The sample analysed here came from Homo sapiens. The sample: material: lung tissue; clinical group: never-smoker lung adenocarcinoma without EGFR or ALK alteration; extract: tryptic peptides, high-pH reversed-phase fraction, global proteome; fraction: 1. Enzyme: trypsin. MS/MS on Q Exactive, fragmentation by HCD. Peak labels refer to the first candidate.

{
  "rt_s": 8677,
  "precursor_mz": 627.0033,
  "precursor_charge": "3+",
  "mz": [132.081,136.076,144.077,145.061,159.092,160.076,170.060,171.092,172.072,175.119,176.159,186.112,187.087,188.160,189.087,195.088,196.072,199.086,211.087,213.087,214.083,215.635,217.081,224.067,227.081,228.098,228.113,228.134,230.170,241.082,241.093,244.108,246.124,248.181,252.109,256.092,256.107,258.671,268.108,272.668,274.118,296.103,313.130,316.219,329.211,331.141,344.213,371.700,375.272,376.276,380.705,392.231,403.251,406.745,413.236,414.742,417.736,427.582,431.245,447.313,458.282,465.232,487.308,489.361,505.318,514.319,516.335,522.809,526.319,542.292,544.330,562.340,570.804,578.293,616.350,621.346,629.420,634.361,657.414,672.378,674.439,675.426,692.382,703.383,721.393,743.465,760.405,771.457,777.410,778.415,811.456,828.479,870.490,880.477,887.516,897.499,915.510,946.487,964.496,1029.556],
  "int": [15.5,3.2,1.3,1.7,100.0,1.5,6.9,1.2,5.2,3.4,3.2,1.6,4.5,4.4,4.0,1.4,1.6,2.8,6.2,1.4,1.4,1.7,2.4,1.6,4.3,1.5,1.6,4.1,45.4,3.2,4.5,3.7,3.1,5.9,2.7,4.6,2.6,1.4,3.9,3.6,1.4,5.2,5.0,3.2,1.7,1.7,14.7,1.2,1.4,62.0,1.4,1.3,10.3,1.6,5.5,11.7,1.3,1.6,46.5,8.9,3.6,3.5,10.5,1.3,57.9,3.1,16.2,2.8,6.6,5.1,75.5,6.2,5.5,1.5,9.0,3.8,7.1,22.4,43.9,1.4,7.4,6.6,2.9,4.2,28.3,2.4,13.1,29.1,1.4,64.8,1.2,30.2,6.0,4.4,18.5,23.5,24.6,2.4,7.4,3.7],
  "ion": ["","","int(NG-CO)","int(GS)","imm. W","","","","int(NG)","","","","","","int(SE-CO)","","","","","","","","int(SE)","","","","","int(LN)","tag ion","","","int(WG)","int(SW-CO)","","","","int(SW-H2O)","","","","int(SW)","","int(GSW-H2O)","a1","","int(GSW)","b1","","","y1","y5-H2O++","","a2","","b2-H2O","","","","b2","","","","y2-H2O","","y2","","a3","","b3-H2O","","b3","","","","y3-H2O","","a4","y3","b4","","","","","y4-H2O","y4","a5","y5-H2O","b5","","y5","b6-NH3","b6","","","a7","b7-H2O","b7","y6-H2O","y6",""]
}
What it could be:
  [+229.1629]-NSLLNGSWGSEEK[+229.1629]	99%
PTMs: a TMT 6/10/11-plex tag on the N-terminus and a TMT 6/10/11-plex tag on K13; Molecular formula: C76[13C]8H133N19[15N]2O27; Mass error: -0.4 ppm; Backbone bonds with an ion: 12 of 12; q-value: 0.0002; Taxon: Homo sapiens; Observed mass: 1877.988 Da